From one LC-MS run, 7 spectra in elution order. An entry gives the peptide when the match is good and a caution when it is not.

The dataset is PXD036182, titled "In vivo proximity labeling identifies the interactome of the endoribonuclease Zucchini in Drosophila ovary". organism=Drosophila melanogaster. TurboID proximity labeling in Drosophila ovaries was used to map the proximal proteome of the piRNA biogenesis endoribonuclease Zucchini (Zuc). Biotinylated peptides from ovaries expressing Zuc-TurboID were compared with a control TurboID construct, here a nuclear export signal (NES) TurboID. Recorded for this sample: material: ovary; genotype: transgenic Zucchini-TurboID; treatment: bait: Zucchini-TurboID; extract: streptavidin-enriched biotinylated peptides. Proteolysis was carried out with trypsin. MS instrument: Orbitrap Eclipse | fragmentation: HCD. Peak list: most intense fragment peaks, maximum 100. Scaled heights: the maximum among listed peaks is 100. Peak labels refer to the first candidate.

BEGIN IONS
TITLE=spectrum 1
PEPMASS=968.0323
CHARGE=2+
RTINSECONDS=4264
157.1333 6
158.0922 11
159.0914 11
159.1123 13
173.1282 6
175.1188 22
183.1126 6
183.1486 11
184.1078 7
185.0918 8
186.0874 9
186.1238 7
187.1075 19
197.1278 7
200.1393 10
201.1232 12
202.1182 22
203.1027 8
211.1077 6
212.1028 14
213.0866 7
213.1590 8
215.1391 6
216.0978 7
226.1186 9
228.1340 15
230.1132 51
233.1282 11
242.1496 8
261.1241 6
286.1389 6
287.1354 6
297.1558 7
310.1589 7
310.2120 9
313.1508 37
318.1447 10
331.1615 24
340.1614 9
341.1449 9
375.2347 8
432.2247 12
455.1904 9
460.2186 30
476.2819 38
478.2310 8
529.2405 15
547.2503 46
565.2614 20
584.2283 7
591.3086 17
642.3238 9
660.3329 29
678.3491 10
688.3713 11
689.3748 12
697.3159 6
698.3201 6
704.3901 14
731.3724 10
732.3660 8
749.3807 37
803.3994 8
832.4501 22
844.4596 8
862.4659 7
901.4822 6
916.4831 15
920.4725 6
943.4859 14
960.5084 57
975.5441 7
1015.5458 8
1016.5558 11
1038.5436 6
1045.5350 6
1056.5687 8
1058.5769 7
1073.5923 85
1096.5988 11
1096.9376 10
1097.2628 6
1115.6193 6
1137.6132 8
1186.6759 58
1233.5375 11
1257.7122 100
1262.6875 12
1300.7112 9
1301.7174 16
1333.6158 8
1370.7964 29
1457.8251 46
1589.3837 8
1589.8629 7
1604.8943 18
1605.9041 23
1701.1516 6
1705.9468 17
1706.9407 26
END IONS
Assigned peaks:
mz,ion
158.0922,y(1)-NH3
173.1282,SI-CO internal
175.1188,y(1)
183.1126,SI-H2O internal
201.1232,SI internal
202.1182,a(2)
212.1028,b(2)-H2O
230.1132,b(2)
242.1496,LQ internal
313.1508,b(3)-H2O
331.1615,b(3)
375.2347,y(3)
460.2186,b(4)-H2O
476.2819,y(4)
478.2310,b(4)
547.2503,b(5)-H2O
565.2614,b(5)
591.3086,y(5)
660.3329,b(6)-H2O
678.3491,b(6)
704.3901,y(6)
731.3724,b(7)-H2O
749.3807,b(7)
832.4501,y(7)
844.4596,b(8)-H2O
862.4659,b(8)
943.4859,y(8)-NH3
960.5084,y(8)
975.5441,b(9)
1056.5687,y(9)-NH3
1073.5923,y(9)
1186.6759,y(10)
1257.7122,y(11)
1370.7964,y(12)
1457.8251,y(13)
1604.8943,y(14)
1605.9041,y(14) 13C
1705.9468,y(15)
1706.9407,y(15) 13C
Peptide call: [Carbamidomethyl]-TATFSIAILQQIDTSIR, toss-up, 55%

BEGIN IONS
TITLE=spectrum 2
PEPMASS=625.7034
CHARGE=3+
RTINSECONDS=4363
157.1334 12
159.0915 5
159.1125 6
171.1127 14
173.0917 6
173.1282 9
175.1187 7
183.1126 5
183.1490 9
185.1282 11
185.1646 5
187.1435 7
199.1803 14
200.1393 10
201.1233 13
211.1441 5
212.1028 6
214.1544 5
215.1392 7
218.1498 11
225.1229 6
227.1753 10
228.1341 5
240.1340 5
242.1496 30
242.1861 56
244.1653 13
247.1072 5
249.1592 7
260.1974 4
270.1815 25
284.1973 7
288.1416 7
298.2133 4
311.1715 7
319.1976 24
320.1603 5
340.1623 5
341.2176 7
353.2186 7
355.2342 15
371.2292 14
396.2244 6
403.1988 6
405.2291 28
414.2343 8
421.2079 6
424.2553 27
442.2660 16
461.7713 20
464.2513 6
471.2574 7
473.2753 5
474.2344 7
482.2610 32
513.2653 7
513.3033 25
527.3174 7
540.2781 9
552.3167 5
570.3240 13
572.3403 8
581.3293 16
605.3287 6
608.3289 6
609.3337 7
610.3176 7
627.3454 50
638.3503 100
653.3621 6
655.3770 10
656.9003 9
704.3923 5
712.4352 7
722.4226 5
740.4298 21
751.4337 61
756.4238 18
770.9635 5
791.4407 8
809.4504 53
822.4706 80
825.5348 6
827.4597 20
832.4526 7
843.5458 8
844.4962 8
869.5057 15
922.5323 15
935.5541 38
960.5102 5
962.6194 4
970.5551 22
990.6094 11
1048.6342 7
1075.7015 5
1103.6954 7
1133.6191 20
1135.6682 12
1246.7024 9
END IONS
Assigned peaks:
mz,ion
157.1334,LA-CO internal
171.1127,GL internal
173.0917,TA internal
185.1282,LA internal
187.1435,LT-CO internal
199.1803,LL-CO internal
200.1393,y(2)-H2O
201.1233,y(2)-NH3
215.1392,LT internal
218.1498,y(2)
227.1753,LL internal
228.1341,GGL internal
242.1496,ALG internal
242.1861,a(2)
270.1815,b(2)
298.2133,LLA internal
319.1976,y(3)
320.1603,GVY internal
341.2176,ALGV internal
353.2186,b(3)-H2O
355.2342,LALG internal
371.2292,b(3)
421.2079,GVYT internal
424.2553,b(4)-H2O
442.2660,b(4)
464.2513,y(4)-H2O
482.2610,y(4)
513.3033,b(5)
552.3167,b(6)-H2O
570.3240,b(6)
581.3293,y(5)
609.3337,b(7)-H2O
627.3454,b(7)
638.3503,y(6)
712.4352,a(8)
722.4226,b(8)-H2O
740.4298,b(8)
751.4337,y(7)
809.4504,b(9)-H2O
822.4706,y(8)
827.4597,b(9)
922.5323,b(10)-H2O
935.5541,y(9)
1048.6342,y(10)
1135.6682,y(11)
Peptide call: [Carbamidomethyl]-VLTAAGGLSLLALGVYTAK, likely, 70%

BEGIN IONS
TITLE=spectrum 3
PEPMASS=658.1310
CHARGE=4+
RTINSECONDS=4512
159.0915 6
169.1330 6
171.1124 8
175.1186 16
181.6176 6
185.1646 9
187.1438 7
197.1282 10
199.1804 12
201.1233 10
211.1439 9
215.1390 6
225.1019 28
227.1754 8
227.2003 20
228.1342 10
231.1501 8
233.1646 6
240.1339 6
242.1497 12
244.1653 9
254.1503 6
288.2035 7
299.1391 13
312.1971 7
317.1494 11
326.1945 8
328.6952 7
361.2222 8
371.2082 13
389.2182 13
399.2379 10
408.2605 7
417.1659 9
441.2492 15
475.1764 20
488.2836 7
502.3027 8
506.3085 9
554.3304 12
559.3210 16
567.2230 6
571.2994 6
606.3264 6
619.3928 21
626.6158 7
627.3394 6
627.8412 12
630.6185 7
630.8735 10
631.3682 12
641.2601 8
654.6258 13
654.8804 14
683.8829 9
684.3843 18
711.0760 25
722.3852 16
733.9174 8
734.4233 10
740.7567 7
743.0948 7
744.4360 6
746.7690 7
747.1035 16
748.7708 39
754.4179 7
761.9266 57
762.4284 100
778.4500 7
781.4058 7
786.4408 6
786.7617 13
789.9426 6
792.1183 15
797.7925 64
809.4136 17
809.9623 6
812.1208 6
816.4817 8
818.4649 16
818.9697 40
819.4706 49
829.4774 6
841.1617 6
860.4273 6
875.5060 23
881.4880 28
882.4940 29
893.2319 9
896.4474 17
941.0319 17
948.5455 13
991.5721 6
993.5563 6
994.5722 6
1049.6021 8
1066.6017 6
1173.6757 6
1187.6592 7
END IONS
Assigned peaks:
mz,ion
159.0915,Imm-W
175.1186,y(1)
326.1945,b(6)^2+
441.2492,b(4)
554.3304,b(5)
627.3394,y(10)^2+
683.8829,y(11)^2+
761.9266,y(13)^2+
762.4284,y(13)^2+ 13C
809.9623,y(14)-NH3^2+
818.4649,y(14)^2+
881.4880,b(8)
882.4940,b(8) 13C
994.5722,b(9)
Peptide call: SAK[Carbamidomethyl]PIPVMILGVLIGRKSYSWTR, long shot, 20% / [Carbamidomethyl]-SAKPIPVMILGVLIGRKSYSWTR, long shot, 10%

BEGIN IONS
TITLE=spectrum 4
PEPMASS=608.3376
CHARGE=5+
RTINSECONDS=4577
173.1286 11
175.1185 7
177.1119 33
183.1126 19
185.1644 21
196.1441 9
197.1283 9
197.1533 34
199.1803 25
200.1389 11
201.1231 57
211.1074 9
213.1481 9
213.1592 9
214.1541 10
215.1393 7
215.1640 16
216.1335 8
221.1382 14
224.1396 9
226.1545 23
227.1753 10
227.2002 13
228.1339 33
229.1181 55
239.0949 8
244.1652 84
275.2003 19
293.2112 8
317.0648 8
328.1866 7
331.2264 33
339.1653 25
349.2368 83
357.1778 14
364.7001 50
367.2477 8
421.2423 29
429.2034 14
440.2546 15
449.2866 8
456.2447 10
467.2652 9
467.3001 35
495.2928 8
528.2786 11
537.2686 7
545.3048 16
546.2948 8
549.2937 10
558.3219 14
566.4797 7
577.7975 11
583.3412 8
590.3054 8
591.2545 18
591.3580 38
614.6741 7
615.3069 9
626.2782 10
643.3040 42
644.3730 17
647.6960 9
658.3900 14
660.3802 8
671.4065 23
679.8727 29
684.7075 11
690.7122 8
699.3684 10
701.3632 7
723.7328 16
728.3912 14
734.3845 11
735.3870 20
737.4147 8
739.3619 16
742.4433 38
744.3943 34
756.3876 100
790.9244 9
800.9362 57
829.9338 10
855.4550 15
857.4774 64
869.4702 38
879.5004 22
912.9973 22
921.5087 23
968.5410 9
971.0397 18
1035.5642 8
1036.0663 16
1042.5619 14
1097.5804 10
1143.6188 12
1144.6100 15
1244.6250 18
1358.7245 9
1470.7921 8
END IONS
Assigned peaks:
mz,ion
173.1286,LS-CO internal
183.1126,LS-H2O internal
185.1644,LV-CO internal
199.1803,LL-CO internal
200.1389,NL-CO internal
201.1231,LS internal
211.1074,VE-H2O internal
213.1592,LV internal
216.1335,SK internal
226.1545,y(2)-H2O
227.1753,LL internal
228.1339,NL internal
229.1181,VE internal
244.1652,y(2)
328.1866,VEV internal
339.1653,EVQ-H2O internal
357.1778,EVQ internal
440.2546,y(8)^2+
456.2447,VEVQ internal
549.2937,b(9)^2+
558.3219,y(5)
614.6741,y(16)^3+
615.3069,a(5)
626.2782,b(5)-NH3
643.3040,b(5)
647.6960,y(17)^3+
671.4065,y(6)
679.8727,y(12)^2+
690.7122,y(18)^3+
723.7328,y(19)^3+
728.3912,a(6)
735.3870,y(13)-H2O^2+
739.3619,b(6)-NH3
742.4433,y(7)
744.3943,y(13)^2+
756.3876,b(6)
800.9362,y(14)^2+
857.4774,y(15)^2+
869.4702,b(7)
879.5004,y(8)
912.9973,y(16)-NH3^2+
921.5087,y(16)^2+
968.5410,b(8)
971.0397,y(17)^2+
1035.5642,y(18)^2+
1036.0663,y(18)^2+ 13C
1042.5619,y(9)
1097.5804,b(9)
1143.6188,y(10)
Peptide call: [Carbamidomethyl]-LDDKNLLVEVQLLESKTYHALSNLPK, long shot, 35% / LDDK[Carbamidomethyl]NLLVEVQLLESKTYHALSNLPK, long shot, 30%

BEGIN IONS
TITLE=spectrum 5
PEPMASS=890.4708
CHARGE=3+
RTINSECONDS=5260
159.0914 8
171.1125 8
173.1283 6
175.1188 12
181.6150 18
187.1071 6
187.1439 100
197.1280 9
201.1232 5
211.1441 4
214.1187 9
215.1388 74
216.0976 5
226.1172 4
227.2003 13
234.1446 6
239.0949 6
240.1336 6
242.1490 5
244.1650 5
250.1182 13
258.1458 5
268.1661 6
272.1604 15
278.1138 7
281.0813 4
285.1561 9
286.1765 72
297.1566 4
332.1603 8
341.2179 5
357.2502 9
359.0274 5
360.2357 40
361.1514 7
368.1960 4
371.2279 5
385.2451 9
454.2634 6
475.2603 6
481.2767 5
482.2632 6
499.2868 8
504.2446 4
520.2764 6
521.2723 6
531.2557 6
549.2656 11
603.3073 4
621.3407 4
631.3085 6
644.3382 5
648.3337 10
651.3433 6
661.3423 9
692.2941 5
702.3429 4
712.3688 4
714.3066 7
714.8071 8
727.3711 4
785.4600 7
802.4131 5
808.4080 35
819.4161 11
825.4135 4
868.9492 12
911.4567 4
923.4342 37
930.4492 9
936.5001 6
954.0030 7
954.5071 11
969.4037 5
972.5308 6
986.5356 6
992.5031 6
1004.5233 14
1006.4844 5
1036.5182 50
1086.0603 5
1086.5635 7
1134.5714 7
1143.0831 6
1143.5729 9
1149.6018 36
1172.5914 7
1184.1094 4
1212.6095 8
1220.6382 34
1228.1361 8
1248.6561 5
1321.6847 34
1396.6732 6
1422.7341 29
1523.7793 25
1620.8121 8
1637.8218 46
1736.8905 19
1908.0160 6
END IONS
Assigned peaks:
mz,ion
159.0914,Imm-W
171.1125,AV internal
175.1188,y(1)
187.1439,a(2)
197.1280,b(2)-H2O
214.1187,VN internal
215.1388,b(2)
216.0976,NT internal
250.1182,NY-CO internal
268.1661,b(3)-H2O
272.1604,TGL internal
278.1138,NY internal
285.1561,AVN internal
286.1765,b(3)
357.2502,a(4)
360.2357,y(2)
371.2279,TGLV internal
385.2451,b(4)
475.2603,y(3)
481.2767,b(5)-H2O
482.2632,b(5)-NH3
499.2868,b(5)
644.3382,b(6)-H2O
661.3423,y(4)
802.4131,b(8)-H2O
808.4080,y(5)
819.4161,y(13)^2+
868.9492,y(14)^2+
923.4342,y(6)
954.0030,y(16)^2+
954.5071,y(16)^2+ 13C
1004.5233,y(17)^2+
1036.5182,y(7)
1086.0603,y(18)^2+
1086.5635,y(18)^2+ 13C
1134.5714,y(19)-NH3^2+
1143.0831,y(19)^2+
1149.6018,y(8)
1184.1094,y(20)-NH3^2+
1220.6382,y(9)
1228.1361,y(21)^2+
1321.6847,y(10)
1422.7341,y(11)
1523.7793,y(12)
1620.8121,y(13)-NH3
1637.8218,y(13)
1736.8905,y(14)
Peptide call: TIAVNYTGLVNTTTAILDFWDK[Carbamidomethyl]R, likely, 75%

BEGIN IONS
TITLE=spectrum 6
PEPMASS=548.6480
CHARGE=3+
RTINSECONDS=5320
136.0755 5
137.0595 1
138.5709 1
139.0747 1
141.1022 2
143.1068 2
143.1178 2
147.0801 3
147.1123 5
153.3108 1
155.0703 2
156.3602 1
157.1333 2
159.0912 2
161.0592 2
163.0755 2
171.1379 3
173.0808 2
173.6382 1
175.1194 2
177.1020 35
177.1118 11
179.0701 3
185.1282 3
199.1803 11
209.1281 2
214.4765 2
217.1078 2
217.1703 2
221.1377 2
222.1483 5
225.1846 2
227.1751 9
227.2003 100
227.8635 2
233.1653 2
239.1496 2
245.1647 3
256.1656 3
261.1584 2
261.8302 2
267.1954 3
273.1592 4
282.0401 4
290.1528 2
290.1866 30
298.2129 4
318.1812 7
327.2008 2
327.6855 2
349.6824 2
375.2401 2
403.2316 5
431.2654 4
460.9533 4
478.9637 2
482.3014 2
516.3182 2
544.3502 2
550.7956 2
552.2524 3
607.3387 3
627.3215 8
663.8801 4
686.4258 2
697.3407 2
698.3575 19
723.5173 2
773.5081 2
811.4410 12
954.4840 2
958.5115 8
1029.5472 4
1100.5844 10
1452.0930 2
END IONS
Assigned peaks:
mz,ion
147.1123,y(1)
177.1020,a(1)
256.1656,IAA internal
290.1866,a(2)
298.2129,LIA internal
318.1812,b(2)
349.6824,y(7)^2+
403.2316,y(4)
431.2654,b(3)
544.3502,b(4)
550.7956,y(11)^2+
607.3387,y(12)^2+
627.3215,y(6)
663.8801,y(13)^2+
686.4258,b(6)
698.3575,y(7)
811.4410,y(8)
958.5115,y(9)
1029.5472,y(10)
1100.5844,y(11)
Peptide call: [Carbamidomethyl]-FLLIAAFLASHNAAK, likely, 70%

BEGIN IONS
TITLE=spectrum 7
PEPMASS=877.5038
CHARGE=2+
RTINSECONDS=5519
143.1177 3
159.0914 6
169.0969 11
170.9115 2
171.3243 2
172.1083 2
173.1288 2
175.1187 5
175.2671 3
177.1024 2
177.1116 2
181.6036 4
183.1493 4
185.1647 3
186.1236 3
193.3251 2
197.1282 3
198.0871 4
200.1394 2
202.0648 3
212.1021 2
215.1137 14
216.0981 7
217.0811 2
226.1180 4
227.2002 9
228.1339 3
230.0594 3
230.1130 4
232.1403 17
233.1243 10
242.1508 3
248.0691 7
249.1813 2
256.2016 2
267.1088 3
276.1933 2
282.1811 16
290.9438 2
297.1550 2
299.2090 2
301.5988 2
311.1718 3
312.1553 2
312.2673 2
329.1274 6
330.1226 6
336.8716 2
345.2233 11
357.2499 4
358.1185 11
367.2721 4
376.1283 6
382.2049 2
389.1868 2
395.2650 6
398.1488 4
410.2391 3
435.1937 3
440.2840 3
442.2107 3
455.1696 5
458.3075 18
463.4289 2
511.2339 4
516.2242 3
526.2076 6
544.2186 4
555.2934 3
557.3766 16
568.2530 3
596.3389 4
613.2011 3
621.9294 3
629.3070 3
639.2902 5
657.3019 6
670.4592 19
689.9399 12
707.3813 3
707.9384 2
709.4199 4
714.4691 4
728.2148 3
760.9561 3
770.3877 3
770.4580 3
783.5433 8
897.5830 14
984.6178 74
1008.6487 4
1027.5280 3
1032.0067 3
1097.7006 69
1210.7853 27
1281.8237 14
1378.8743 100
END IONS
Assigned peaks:
mz,ion
169.0969,PA internal
175.1187,y(1)
198.0871,b(3)-H2O
200.1394,NI-CO internal
215.1137,y(2)-NH3
216.0981,b(3)
228.1339,NI internal
230.0594,SC[Carbamidomethyl]-H2O internal
232.1403,y(2)
248.0691,SC[Carbamidomethyl] internal
282.1811,PAL internal
329.1274,C[Carbamidomethyl]PA internal
345.2233,y(3)
358.1185,b(4)-H2O
376.1283,b(4)
395.2650,PALL internal
440.2840,NILV internal
442.2107,C[Carbamidomethyl]PAL internal
455.1696,b(5)-H2O
458.3075,y(4)
516.2242,a(6)
526.2076,b(6)-H2O
544.2186,b(6)
557.3766,y(5)
596.3389,PALLSN internal
629.3070,a(7)
639.2902,b(7)-H2O
657.3019,b(7)
670.4592,y(6)
689.9399,y(13)^2+
760.9561,y(14)-H2O^2+
770.3877,b(8)
783.5433,y(7)
897.5830,y(8)
984.6178,y(9)
1097.7006,y(10)
1210.7853,y(11)
1281.8237,y(12)
1378.8743,y(13)
Peptide call: GASC[Carbamidomethyl]PALLSNILVLLGR, near certain, 99%
Error: +0.6 ppm